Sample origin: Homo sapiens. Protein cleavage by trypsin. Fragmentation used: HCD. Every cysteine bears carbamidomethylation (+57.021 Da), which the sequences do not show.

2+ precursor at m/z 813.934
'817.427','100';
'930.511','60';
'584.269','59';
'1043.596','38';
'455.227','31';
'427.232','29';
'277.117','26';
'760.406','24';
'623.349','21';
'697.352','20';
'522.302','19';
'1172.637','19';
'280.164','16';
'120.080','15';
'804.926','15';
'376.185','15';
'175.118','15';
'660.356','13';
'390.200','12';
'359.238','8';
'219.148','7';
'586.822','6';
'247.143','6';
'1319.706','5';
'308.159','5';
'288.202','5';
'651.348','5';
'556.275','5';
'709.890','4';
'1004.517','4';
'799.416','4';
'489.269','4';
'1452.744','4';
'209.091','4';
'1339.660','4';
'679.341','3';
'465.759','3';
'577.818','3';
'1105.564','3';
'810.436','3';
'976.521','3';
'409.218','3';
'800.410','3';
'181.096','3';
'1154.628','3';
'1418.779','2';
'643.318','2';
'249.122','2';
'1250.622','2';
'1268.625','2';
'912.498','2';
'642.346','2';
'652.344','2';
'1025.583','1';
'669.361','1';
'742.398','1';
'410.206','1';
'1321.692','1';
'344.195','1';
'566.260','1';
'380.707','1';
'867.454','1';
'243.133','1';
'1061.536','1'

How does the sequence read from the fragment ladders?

With m/z 813.934 and charge 2+, the precursor has a neutral mass of 1625.853 Da.

y-ion series, C-terminus onward, starting at 19.018 (water plus a proton):
y1 175.118: +156.100 = R
y2 288.202: +113.084 = L/I
y3 359.238: +71.036 = A
y4 522.302: +163.064 = Y
y5 623.349: +101.047 = T
y6 760.406: +137.057 = H
y7 817.427: +57.021 = G
y8 930.511: +113.084 = L/I
y9 1043.596: +113.085 = L/I
y10 1172.637: +129.041 = E
y11 1319.706: +147.069 = F
y12 1418.779: +99.073 = V
Spacing between the final y ion and MH+: 208.08 = a gap that may be A + H (this step gives no order)

For the b series, read from the N-terminus and start from a proton (1.007):
b2 209.091: +208.084 = a gap that may be A + H (this step gives no order)
b3 308.159: +99.068 = V
b4 455.227: +147.068 = F
b5 584.269: +129.042 = E
b6 697.352: +113.083 = L/I
b7 810.436: +113.084 = L/I
b8 867.454: +57.018 = G
b9 1004.517: +137.063 = H
b10 1105.564: +101.047 = T
b11 1268.625: +163.061 = Y
b12 1339.660: +71.035 = A
b13 1452.744: +113.084 = L/I
Subtract the last b ion from the whole peptide (MH+, less water): 156.11 = R

These steps get as far as [208.084 Da]VFELLGHTYALR, leaving the gaps open. L = Leu or Ile.

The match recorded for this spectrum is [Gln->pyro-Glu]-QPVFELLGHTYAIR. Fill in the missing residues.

208.084 = [Gln->pyro-Glu]-QP (calculated 208.085)
The whole peptide comes to 1625.857 Da, against 1625.853 measured.

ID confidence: 0.99
Labelled peaks: Imm-F = 120.080 | y1 = 175.118 | a2 = 181.096 | b2 = 209.091 | VF-CO internal = 219.148 | EL internal = 243.133 | VF internal = 247.143 | FE-CO internal = 249.122 | FE internal = 277.117 | a3 = 280.164 | y2 = 288.202 | b3 = 308.159 | PVF internal = 344.195 | y3 = 359.238 | VFE internal = 376.185 | FEL internal = 390.200 | y7^2+ = 409.218 | a4 = 427.232 | b4 = 455.227 | y8^2+ = 465.759 | VFEL internal = 489.269 | y4 = 522.302 | a5 = 556.275 | b5-H2O = 566.260 | y10-H2O^2+ = 577.818 | b5 = 584.269 | y10^2+ = 586.822 | y5 = 623.349 | y11-H2O^2+ = 651.348 | y11^2+ = 660.356 | a6 = 669.361 | b6-H2O = 679.341 | b6 = 697.352 | y12^2+ = 709.890 | y6-H2O = 742.398 | y6 = 760.406 | y7-H2O = 799.416 | p-H2O^2+ = 804.926 | b7 = 810.436 | y7 = 817.427 | b8 = 867.454 | y8-H2O = 912.498 | y8 = 930.511 | a9 = 976.521 | b9 = 1004.517 | y9-H2O = 1025.583 | y9 = 1043.596 | b10 = 1105.564 | y10-H2O = 1154.628 | y10 = 1172.637 | b11-H2O = 1250.622 | b11 = 1268.625 | y11 = 1319.706 | b12 = 1339.660 | y12 = 1418.779 | b13 = 1452.744